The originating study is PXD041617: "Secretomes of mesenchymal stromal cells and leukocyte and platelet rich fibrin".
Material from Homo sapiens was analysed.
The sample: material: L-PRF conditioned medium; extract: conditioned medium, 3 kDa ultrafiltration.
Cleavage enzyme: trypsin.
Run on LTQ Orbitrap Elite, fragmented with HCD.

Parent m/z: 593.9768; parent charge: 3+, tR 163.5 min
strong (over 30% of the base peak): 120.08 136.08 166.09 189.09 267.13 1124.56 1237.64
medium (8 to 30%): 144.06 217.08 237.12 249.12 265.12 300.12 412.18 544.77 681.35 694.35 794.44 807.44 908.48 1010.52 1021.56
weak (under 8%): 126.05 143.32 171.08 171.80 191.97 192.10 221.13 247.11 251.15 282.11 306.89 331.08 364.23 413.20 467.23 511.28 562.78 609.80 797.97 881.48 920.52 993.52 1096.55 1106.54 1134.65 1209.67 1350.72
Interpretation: DTTILHLSENLLYTF, 0.99
Mods: none | Elemental formula: C82H126N18O26 | Precursor error: -0.3 ppm | Cleavages seen: 10 of 14 | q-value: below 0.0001 | From protein: Platelet glycoprotein Ib alpha chain (GP1BA, P07359) | Protein positions: 48-62 | Specificity: one end was not made by the enzyme
Peak labels:
120.08 → immonium F
136.08 → immonium Y
166.09 → y1
189.09 → a2
217.08 → b2
237.12 → int YT-CO
247.11 → int YT-H2O
249.12 → y2-H2O
251.15 → int LH
265.12 → int YT
267.13 → y2
300.12 → b3-H2O
364.23 → int ILH
412.18 → y3-H2O
562.78 → b10²⁺
609.80 → y10-H2O²⁺
681.35 → b6
794.44 → b7
881.48 → b8
1010.52 → b9
1106.54 → b10-H2O
1124.56 → b10
1237.64 → b11
1350.72 → b12